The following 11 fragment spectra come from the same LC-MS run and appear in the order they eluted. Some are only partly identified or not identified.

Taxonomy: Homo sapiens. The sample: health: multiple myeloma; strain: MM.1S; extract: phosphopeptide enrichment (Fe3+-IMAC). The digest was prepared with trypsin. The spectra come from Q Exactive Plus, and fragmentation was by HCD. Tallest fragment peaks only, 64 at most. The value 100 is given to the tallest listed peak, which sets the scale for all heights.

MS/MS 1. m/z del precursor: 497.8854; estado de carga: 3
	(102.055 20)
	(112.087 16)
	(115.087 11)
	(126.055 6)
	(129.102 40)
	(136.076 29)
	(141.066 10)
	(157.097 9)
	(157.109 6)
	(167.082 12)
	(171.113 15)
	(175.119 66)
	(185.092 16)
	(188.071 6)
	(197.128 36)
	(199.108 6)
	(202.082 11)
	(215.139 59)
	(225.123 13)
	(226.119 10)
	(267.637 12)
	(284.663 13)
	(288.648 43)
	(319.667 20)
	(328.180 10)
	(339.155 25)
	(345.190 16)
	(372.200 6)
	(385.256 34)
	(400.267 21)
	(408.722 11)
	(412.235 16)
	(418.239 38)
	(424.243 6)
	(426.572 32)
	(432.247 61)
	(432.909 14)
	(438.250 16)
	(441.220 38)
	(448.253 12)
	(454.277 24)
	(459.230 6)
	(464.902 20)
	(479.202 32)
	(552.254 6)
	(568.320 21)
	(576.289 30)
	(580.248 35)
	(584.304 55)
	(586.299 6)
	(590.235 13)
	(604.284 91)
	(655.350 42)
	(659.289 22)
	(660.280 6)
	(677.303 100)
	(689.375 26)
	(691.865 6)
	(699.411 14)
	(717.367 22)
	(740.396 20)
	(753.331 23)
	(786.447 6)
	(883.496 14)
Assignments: 175.119 [y1], 479.202 [y4], 580.248 [y5], 677.303 [y6], 339.155 [y6²⁺], 372.200 [b3], 157.109 [y1-H2O], 659.289 [y6-H2O], 660.280 [y6-NH3], 441.220 [b4-H3PO4], 604.284 [b5-H3PO4], 717.367 [b6-H3PO4], 112.087 [immonium R-NH3], 136.076 [immonium Y]
Rank 1: RSQS(ph)YIPTSGC(cam)R (prob. 95%)

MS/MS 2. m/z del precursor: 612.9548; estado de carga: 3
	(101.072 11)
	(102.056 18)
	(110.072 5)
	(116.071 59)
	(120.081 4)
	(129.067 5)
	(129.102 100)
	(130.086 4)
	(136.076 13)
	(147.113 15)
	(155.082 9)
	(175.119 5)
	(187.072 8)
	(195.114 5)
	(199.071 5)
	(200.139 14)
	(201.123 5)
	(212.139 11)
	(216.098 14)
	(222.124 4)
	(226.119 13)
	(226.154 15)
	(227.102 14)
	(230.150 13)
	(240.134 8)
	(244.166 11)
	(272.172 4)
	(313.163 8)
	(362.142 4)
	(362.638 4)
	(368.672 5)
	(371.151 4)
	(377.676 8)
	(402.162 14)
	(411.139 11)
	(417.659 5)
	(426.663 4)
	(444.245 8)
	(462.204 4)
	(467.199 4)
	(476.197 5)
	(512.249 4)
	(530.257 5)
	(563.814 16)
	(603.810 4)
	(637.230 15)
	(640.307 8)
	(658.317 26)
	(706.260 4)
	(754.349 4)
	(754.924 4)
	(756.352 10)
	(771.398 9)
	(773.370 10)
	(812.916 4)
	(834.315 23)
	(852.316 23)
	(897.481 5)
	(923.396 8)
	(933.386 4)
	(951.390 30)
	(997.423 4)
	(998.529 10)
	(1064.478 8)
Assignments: 116.071 [y1], 773.370 [y7], 411.139 [b3], 637.230 [b5], 362.638 [b6²⁺], 852.316 [b7], 426.663 [b7²⁺], 951.390 [b8], 476.197 [b8²⁺], 1064.478 [b9], 226.119 [y2-H2O], 227.102 [y2-NH3], 756.352 [y7-NH3], 313.163 [b3-H3PO4], 706.260 [b6-H2O], 754.349 [b7-H3PO4], 834.315 [b7-H2O], 377.676 [b7-H3PO4²⁺], 417.659 [b7-H2O²⁺], 933.386 [b8-H2O], 467.199 [b8-H2O²⁺], 923.396 [a8], 402.162 [int GENT], 101.072 [immonium Q], 102.056 [immonium E]
Rank 1: SRS(ph)PESQVIGENTKQP (prob. 85%) or S(ph)RSPESQVIGENTKQP (prob. 5%)
The fragments leave the site open.

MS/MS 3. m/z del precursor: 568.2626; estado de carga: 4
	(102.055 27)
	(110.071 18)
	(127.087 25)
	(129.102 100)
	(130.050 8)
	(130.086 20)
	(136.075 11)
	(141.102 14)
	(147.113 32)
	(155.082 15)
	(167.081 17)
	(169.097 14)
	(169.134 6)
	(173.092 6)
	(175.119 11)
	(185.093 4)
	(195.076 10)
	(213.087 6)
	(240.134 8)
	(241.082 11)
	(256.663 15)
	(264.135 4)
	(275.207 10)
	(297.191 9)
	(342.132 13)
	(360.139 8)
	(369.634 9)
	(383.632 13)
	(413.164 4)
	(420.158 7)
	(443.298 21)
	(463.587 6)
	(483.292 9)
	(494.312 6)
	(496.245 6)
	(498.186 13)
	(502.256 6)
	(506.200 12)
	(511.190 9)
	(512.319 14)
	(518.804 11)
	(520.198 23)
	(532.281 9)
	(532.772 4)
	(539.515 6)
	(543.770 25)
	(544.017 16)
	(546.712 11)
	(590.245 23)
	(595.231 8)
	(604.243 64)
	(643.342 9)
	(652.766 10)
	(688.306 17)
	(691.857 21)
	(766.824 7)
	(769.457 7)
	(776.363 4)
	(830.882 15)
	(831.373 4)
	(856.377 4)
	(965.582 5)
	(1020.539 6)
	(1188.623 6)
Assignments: 147.113 [y1], 275.207 [y2], 443.298 [y4], 532.281 [y9²⁺], 830.882 [b16²⁺], 129.102 [y1-H2O], 130.086 [y1-NH3], 512.319 [y5-H3PO4], 256.663 [y5-H3PO4²⁺], 769.457 [y7-H3PO4], 965.582 [y9-H3PO4], 483.292 [y9-H3PO4²⁺], 543.770 [p-H3PO4⁴⁺], 240.134 [int APA], 297.191 [int PAK], 102.055 [immonium E], 544.017 [p-H3PO4⁴⁺+i]
Rank 1: SETAPAETAT(ph)PAPVEKS(ph)PAKK (prob. 45%) or S(ph)ETAPAETATPAPVEKS(ph)PAKK (prob. 20%) or SET(ph)APAETATPAPVEKS(ph)PAKK (prob. 10%) or SETAPAET(ph)ATPAPVEKS(ph)PAKK (prob. 10%)
The fragments leave the site open.

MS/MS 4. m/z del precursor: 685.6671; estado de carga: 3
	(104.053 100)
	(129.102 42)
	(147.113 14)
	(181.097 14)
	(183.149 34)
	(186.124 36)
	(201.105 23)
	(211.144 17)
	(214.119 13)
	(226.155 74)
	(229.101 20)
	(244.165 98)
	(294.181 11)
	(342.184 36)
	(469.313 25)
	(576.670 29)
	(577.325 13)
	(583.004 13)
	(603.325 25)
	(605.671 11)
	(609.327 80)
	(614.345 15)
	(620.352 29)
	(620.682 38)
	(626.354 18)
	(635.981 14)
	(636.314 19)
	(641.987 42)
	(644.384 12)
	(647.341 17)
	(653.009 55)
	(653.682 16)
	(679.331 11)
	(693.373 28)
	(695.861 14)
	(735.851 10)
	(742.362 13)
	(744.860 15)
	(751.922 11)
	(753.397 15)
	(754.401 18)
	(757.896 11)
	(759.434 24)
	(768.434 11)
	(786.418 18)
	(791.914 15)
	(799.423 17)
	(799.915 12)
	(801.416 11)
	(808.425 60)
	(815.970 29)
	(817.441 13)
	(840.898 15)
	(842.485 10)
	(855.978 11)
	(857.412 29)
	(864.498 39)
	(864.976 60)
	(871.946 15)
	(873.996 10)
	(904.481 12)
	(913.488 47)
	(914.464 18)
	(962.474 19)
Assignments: 147.113 [y1], 244.165 [y2], 469.313 [y4], 636.314 [y5], 742.362 [y12²⁺], 857.412 [y14²⁺], 962.474 [y16²⁺], 641.987 [y16³⁺], 229.101 [b2], 342.184 [b3], 129.102 [y1-H2O], 226.155 [y2-H2O], 693.373 [y12-H3PO4²⁺], 757.896 [y13-H3PO4²⁺], 808.425 [y14-H3PO4²⁺], 913.488 [y16-H3PO4²⁺], 744.860 [b13-H3PO4²⁺], 201.105 [a2], 653.009 [p-H3PO4³⁺], 183.149 [int PL-CO], 211.144 [int PL], 104.053 [immonium M]
Rank 1: MPLTEPLRGRS(ph)TS(ph)PKPK (prob. 60%) or MPLTEPLRGRST(ph)S(ph)PKPK (prob. 30%)
The fragments leave the site open.

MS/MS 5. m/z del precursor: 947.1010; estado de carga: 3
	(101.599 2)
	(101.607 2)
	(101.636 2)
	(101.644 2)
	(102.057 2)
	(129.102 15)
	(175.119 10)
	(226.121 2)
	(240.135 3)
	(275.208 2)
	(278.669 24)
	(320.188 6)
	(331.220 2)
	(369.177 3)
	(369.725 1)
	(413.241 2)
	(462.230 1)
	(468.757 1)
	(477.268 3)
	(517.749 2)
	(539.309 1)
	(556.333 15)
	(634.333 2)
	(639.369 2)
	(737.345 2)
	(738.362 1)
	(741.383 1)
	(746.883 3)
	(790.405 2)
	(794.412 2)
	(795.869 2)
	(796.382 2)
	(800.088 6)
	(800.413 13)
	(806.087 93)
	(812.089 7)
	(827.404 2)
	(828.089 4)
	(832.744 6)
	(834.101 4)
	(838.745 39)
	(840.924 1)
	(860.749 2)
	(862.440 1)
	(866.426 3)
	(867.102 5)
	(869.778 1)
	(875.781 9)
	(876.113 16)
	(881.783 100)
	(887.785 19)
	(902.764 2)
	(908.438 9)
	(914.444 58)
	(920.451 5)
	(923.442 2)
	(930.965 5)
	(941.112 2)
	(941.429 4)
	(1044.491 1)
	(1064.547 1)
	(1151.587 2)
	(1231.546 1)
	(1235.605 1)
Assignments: 175.119 [y1], 331.220 [y2], 556.333 [y4], 278.669 [y4²⁺], 737.345 [y5], 369.177 [y5²⁺], 923.442 [y7], 462.230 [y7²⁺], 795.869 [y13²⁺], 838.745 [y22³⁺], 539.309 [y4-NH3], 639.369 [y5-H3PO4], 320.188 [y5-H3PO4²⁺], 369.725 [y6-H3PO4²⁺], 413.241 [y7-H3PO4²⁺], 477.268 [y8-H3PO4²⁺], 634.333 [y11-H3PO4²⁺], 746.883 [y13-H3PO4²⁺], 790.405 [y14-H3PO4²⁺], 840.924 [y15-H3PO4²⁺], 1064.547 [b11-H3PO4], 1151.587 [b12-H3PO4], 1231.546 [b12-H2O], 914.444 [p-H3PO4³⁺], 941.429 [p-NH3³⁺]
Rank 1: SGT(ph)PPRQGSITSPQANEQSVT(ph)PQRR (prob. 55%) or S(ph)GTPPRQGSITSPQANEQSVT(ph)PQRR (prob. 30%)
The fragments leave the site open.

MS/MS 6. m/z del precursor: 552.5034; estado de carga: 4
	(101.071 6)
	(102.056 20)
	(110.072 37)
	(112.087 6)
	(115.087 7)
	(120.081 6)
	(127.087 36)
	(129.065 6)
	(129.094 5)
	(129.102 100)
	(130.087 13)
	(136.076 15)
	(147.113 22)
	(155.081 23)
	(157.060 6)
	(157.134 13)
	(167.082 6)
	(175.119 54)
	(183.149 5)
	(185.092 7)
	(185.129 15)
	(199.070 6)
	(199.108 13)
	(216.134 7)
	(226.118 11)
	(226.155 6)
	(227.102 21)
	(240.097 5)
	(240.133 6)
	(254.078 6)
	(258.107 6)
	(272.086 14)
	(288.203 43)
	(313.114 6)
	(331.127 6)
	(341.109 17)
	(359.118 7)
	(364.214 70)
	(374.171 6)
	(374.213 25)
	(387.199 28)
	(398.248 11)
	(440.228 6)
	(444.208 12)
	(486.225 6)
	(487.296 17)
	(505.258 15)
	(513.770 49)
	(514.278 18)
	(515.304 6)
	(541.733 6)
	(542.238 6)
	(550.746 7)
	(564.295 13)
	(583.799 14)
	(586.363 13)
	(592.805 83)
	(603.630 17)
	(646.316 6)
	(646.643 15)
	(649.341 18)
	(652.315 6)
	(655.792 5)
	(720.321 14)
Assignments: 175.119 [y1], 387.199 [y3], 515.304 [y4], 155.081 [b2], 486.225 [y8-H3PO4²⁺], 550.746 [y9-H3PO4²⁺], 127.087 [a2], 101.071 [immonium Q], 102.056 [immonium E], 112.087 [immonium R-NH3]
Rank 1: GPEQIKQEVES(ph)EEEKPDR (prob. 90%)

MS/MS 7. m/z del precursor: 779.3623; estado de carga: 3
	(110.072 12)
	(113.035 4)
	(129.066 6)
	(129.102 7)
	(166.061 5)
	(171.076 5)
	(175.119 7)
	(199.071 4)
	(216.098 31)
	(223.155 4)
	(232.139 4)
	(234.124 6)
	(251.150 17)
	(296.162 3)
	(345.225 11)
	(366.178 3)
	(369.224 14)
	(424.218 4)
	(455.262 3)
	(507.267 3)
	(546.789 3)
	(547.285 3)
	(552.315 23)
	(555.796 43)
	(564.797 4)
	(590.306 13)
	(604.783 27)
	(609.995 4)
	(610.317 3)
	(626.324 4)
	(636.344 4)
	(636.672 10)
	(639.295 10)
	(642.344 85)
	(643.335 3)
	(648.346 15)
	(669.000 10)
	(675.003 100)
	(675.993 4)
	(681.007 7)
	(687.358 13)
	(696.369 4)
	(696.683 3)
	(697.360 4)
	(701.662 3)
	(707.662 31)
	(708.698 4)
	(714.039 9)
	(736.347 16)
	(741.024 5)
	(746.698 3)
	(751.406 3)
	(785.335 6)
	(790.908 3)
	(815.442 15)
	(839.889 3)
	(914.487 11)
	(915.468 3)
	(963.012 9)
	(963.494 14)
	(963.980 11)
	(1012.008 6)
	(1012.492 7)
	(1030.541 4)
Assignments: 175.119 [y1], 232.139 [y2], 345.225 [y3], 604.783 [y11²⁺], 785.335 [y14²⁺], 707.662 [y19³⁺], 216.098 [b2], 507.267 [y10-H3PO4²⁺], 555.796 [y11-H3PO4²⁺], 639.295 [y12-H3PO4²⁺], 736.347 [y14-H3PO4²⁺], 1012.008 [y19-H3PO4²⁺], 199.071 [b2-NH3], 424.218 [b8-NH3²⁺], 746.698 [p-H3PO4³⁺], 296.162 [int PPT], 455.262 [int PTQK], 552.315 [int PPTQK]
Rank 1: TNPPTQKPPS(ph)PPMS(ph)GRGTLGR (prob. 60%) or TNPPTQKPPS(ph)PPMSGRGT(ph)LGR (prob. 30%)
The fragments leave the site open.

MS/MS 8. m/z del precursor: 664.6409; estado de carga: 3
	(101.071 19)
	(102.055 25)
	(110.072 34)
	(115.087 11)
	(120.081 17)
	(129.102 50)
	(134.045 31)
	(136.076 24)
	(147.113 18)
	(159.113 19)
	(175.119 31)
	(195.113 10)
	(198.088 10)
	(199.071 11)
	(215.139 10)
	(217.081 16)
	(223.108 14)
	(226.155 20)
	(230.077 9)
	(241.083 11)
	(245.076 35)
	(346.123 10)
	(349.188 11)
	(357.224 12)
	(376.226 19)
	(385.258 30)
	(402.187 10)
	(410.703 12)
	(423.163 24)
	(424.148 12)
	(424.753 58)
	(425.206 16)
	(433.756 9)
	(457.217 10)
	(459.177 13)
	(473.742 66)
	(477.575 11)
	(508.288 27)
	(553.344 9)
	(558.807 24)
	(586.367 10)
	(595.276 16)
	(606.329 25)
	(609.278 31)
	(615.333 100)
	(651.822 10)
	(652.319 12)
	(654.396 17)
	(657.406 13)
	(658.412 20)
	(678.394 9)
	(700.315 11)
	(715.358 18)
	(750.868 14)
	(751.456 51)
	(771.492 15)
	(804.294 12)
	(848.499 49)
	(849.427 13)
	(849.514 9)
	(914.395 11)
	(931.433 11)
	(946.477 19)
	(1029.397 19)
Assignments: 175.119 [y1], 385.258 [y3], 849.427 [y7], 946.477 [y8], 473.742 [y8²⁺], 553.344 [y5-H3PO4], 654.396 [y6-H3PO4], 376.226 [y7-H3PO4²⁺], 848.499 [y8-H3PO4], 424.753 [y8-H3PO4²⁺], 678.394 [y13-H3PO4²⁺], 804.294 [b7-NH3], 410.703 [b8-H3PO4²⁺], 1029.397 [b9-NH3], 101.071 [a1], 508.288 [int PKGPQ]
Rank 1: QNDT(ph)PKGPQPPTVS(ph)PIR (prob. 98%)

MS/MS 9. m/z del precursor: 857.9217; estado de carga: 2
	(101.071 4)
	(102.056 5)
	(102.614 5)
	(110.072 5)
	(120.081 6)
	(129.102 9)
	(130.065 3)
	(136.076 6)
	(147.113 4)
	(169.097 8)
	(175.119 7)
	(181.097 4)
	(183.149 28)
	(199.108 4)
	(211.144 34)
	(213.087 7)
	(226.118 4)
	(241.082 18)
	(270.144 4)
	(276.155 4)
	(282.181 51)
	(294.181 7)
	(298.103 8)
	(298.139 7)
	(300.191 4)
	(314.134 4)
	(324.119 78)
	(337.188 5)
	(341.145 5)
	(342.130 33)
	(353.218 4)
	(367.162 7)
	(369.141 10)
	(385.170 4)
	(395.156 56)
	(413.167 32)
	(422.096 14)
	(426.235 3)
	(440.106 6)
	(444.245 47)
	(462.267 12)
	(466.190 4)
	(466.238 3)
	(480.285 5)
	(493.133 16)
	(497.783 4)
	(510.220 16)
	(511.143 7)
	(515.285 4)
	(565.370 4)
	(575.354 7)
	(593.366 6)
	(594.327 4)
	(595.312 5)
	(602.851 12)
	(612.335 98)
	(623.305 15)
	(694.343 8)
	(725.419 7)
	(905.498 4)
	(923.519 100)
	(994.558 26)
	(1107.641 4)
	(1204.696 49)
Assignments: 147.113 [y1], 276.155 [y2], 444.245 [y4], 515.285 [y5], 612.335 [y6], 725.419 [y7], 923.519 [y9], 462.267 [y9²⁺], 994.558 [y10], 497.783 [y10²⁺], 1107.641 [y11], 1204.696 [y12], 602.851 [y12²⁺], 440.106 [b3], 511.143 [b4], 129.102 [y1-H2O], 426.235 [y4-H2O], 594.327 [y6-H2O], 595.312 [y6-NH3], 241.082 [b2-H3PO4], 342.130 [b3-H3PO4], 422.096 [b3-H2O], 413.167 [b4-H3PO4], 493.133 [b4-H2O], 510.220 [b5-H3PO4], 623.305 [b6-H3PO4], 694.343 [b7-H3PO4], 169.097 [int AP], 181.097 [int PT-H2O], 183.149 [int PL-CO], 199.108 [int PT], 211.144 [int PL], 270.144 [int TAP], 282.181 [int APL], 298.139 [int PAE], 337.188 [int PAPA], 353.218 [int APLA], 480.285 [int PLAPT], 593.366 [int PLAPTI], 102.056 [immonium E]
Rank 1: (ac)-S(ph)ETAPLAPTIPAPAEK (prob. 95%)

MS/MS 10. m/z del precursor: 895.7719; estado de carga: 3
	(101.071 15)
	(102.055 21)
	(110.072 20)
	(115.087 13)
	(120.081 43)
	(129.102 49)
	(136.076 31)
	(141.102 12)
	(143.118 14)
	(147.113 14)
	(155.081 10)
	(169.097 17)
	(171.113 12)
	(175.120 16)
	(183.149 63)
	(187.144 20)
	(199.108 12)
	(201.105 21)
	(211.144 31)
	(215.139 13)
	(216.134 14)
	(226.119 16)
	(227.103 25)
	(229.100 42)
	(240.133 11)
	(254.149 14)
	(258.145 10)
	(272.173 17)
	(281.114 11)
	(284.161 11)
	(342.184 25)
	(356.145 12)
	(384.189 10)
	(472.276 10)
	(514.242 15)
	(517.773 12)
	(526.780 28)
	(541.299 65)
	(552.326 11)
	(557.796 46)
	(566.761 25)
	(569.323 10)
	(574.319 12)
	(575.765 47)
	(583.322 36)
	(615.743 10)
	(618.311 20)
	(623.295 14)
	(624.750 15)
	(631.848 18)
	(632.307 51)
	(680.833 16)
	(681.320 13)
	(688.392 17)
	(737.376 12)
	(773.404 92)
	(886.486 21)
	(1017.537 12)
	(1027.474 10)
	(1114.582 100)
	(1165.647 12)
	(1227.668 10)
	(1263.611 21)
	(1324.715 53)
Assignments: 147.113 [y1], 773.404 [y7], 886.486 [y8], 1017.537 [y9], 1114.582 [y10], 557.796 [y10²⁺], 1227.668 [y11], 1324.715 [y12], 216.134 [b2], 624.750 [b10²⁺], 129.102 [y1-H2O], 258.145 [y2-H2O], 199.108 [b2-NH3], 575.765 [b10-H3PO4²⁺], 615.743 [b10-H2O²⁺], 1263.611 [b11-H3PO4], 632.307 [b11-H3PO4²⁺], 680.833 [b12-H3PO4²⁺], 737.376 [b13-H3PO4²⁺], 342.184 [int LPM], 552.326 [int PLPML], 101.071 [immonium Q], 102.055 [immonium E]
Rank 1: SKLS(ph)RQS(ph)ATEIPLPMLPLADTEK (prob. 35%) or SKLS(ph)RQSAT(ph)EIPLPMLPLADTEK (prob. 25%) or SKLSRQS(ph)AT(ph)EIPLPMLPLADTEK (prob. 15%)
The fragments leave the site open.

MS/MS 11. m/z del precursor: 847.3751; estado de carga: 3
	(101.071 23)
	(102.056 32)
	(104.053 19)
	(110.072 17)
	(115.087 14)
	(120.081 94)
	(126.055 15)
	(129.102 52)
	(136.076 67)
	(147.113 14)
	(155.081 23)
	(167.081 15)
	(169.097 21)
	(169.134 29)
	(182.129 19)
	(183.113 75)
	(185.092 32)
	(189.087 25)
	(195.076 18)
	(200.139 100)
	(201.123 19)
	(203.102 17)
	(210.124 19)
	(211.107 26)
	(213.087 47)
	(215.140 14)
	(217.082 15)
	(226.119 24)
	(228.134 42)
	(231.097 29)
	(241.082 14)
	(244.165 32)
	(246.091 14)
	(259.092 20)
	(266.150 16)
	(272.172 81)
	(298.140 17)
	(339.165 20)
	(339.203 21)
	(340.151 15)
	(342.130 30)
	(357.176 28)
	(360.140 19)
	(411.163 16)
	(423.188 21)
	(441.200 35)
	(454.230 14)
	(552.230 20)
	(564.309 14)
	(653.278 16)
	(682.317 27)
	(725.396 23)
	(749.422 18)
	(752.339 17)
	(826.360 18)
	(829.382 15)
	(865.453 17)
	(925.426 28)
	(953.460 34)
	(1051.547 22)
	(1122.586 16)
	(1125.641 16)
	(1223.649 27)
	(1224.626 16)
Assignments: 272.172 [y2], 725.396 [y6], 213.087 [b2], 342.130 [b3], 441.200 [b4], 195.076 [b2-H2O], 423.188 [b4-H2O], 552.230 [b5-H2O], 653.278 [b6-H2O], 185.092 [a2], 339.203 [int PQL], 357.176 [int QLD], 454.230 [int PQLD], 101.071 [immonium Q], 102.056 [immonium E], 104.053 [immonium M], 120.081 [immonium F]
Rank 1: (pyro)-QTEVETVMSEVS(ph)GFPMPQLDPR (prob. 35%) or (pyro)-QTEVETVMS(ph)EVSGFPMPQLDPR (prob. 15%) or (pyro)-QTEVET(ph)VMSEVSGFPMPQLDPR (prob. 10%)
The fragments leave the site open.